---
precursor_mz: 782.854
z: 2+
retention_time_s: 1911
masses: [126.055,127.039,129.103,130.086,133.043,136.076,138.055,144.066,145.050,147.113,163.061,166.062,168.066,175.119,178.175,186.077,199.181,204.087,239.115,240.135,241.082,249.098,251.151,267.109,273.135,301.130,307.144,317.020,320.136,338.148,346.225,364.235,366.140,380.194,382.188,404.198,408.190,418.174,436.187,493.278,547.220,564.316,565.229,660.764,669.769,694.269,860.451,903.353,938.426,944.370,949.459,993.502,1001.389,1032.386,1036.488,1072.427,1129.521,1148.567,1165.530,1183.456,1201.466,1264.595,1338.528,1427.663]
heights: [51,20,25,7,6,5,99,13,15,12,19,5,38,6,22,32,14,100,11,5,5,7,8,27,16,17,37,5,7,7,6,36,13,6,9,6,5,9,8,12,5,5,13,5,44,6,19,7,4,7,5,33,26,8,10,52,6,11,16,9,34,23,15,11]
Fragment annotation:
- 129.103: y1-H2O
- 130.086: y1-NH3
- 133.043: C(cam) immonium
- 136.076: Y immonium
- 147.113: y1
- 199.181: a2
- 307.144: y2
- 320.136: int(HEA-H2O)
- 338.148: int(HEA)
- 346.225: b3-H2O
- 364.235: b3
- 380.194: int(IHE)
- 418.174: y3-H2O
- 436.187: y3
- 493.278: b4
- 547.220: y4-H2O
- 564.316: b5
- 565.229: y4
- 660.764: y11-H2O^2+
- 669.769: y11^2+
- 694.269: y5
- 944.370: y7
- 1001.389: y8
- 1072.427: y9
- 1129.521: b10
- 1183.456: y10-H2O
- 1201.466: y10
- 1338.528: y11
Shortlist:
1. IIHEAGYSEEEC[Carbamidomethyl]K (0.99)
Mods: carbamidomethylation on C12 | Theoretical neutral mass: 1563.6875 Da | Cleavages seen: 10 of 12 | Measured neutral mass: 1563.693 Da | Order not fixed by the main ion series: Y7-S8

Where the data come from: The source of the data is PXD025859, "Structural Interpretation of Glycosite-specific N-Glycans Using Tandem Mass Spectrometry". Recorded for this sample: organism: Mus musculus; material: brain; treatment: untreated; extract: MAX glycopeptide enrichment. Proteolysis: trypsin. Fragment spectra were generated by HCD and measured on Orbitrap Fusion Lumos.